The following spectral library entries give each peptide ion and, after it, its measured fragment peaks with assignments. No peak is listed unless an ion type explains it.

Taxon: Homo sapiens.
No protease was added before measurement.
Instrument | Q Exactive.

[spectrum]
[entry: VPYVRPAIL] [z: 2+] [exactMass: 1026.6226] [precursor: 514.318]
#m/z  I(rel)  Annotation
132.102  0.146  y(1)
136.075  0.021  imm Y
169.097  0.014  int. PA
169.133  0.082  a(2)
197.128  0.054  b(2)
233.128  0.081  int. PY-CO
245.185  0.042  y(2)
261.123  0.064  int. PY
263.138  0.011  int. YV
360.193  0.012  b(3)
413.276  0.018  y(4)
448.769  0.012  b(8)++
569.377  0.055  y(5)
668.445  0.290  y(6)
684.379  0.266  int. PYVRPA
783.448  0.048  b(7)
831.508  0.596  y(7)
868.537  0.035  a(8)
896.535  0.087  b(8)
928.556  1.000  y(8)
Probability correct: 99%

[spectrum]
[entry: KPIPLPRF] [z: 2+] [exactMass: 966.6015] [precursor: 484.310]
#m/z  I(rel)  Annotation
183.149  0.113  int. PI-CO
209.128  0.016  b(2)-NH3
211.144  0.057  int. PI
226.155  0.054  b(2)
321.228  0.135  b(3)-H2O
322.214  0.026  b(3)-NH3
339.238  0.135  b(3)
402.213  0.033  y(3)-NH3
419.239  0.030  y(3)
475.303  0.037  p-H2O++
532.322  0.013  y(4)
612.351  0.014  y(5)-NH3
629.376  1.000  y(5)
742.460  0.194  y(6)
839.511  0.673  y(7)
967.607  0.357  p
Probability correct: 99%